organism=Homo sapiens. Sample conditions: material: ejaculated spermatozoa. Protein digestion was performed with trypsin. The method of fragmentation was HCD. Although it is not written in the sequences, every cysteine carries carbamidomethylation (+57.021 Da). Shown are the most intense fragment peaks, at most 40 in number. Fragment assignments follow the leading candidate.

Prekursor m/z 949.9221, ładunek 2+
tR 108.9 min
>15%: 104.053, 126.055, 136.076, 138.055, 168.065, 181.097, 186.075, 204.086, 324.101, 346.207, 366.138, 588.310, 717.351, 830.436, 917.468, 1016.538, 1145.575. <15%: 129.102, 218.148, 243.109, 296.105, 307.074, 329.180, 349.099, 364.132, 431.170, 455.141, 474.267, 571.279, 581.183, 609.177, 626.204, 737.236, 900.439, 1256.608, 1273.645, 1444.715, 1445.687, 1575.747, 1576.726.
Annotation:
ion	m/z
imm(M)	104.05
y1-18	129.10
imm(Y)	136.08
y2	218.15
int(NQ)	243.11
a2	296.11
b2	324.10
y3-17	329.18
y3	346.21
int(CMG)	349.10
int(MGNQ)	431.17
b3	455.14
y4	474.27
y5-17	571.28
y5	588.31
b5-17	609.18
b5	626.20
y6	717.35
b6-17	737.24
y7	830.44
y8-17	900.44
y8	917.47
y9	1016.54
y10	1145.58
y11-17	1256.61
y11	1273.65
y13	1444.72
y14	1575.75
Peptide call: YCMGNQEVSLENQQAK
ID confidence: 99%
Modified residues: only the fixed ones
Error: -0.1 ppm
Intensity explained: 67%
Protein match: EF-hand calcium-binding domain-containing protein 6 (EFCAB6, Q5THR3)
Organism: Homo sapiens